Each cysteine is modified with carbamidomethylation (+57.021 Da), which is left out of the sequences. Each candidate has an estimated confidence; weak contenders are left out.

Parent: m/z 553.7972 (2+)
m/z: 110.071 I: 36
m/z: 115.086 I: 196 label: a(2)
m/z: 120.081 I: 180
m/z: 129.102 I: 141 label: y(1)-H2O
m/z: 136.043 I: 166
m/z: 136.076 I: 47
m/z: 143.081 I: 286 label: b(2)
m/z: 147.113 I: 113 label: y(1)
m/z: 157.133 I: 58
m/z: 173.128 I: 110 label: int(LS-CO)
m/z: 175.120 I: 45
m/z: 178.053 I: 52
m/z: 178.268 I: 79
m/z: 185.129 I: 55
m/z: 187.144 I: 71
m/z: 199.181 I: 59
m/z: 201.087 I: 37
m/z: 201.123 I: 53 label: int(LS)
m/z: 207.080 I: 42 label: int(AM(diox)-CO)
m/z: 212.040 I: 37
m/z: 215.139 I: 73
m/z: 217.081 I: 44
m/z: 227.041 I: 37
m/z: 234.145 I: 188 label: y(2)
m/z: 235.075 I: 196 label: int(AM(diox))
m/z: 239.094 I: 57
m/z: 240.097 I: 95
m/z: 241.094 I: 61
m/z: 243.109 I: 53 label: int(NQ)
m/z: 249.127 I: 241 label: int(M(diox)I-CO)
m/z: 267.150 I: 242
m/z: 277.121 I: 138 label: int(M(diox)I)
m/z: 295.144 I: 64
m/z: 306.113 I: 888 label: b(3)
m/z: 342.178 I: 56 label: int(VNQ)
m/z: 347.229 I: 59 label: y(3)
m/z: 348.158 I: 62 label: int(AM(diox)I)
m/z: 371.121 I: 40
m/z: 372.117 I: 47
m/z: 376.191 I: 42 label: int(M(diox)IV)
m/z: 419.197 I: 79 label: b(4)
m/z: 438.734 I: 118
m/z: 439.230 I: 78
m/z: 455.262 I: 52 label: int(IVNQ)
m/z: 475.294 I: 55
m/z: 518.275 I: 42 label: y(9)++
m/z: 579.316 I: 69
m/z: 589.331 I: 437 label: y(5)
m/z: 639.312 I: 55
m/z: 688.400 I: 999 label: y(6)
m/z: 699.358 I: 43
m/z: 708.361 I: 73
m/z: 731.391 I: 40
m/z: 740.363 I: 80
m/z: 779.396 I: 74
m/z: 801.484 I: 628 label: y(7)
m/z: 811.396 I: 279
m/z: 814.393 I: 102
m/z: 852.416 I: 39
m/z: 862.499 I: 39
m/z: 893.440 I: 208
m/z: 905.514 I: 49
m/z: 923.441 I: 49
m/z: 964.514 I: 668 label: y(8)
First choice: AAM(diox)IVNQLSK
P(correct): 90%
Other contenders: none found
Molecular formula: C46H83N13O16S
Intensity explained: 65%
Residues the ladder does not order: N6-Q7

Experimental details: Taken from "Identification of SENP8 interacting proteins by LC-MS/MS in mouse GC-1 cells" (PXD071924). Biological source: Mus musculus. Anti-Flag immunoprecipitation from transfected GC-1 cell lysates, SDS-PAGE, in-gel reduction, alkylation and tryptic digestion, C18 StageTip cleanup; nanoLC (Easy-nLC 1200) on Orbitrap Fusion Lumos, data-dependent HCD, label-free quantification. Proteins were digested with trypsin. Data were collected on Orbitrap Fusion Lumos. Note that fragments of known charge are reported as if singly charged.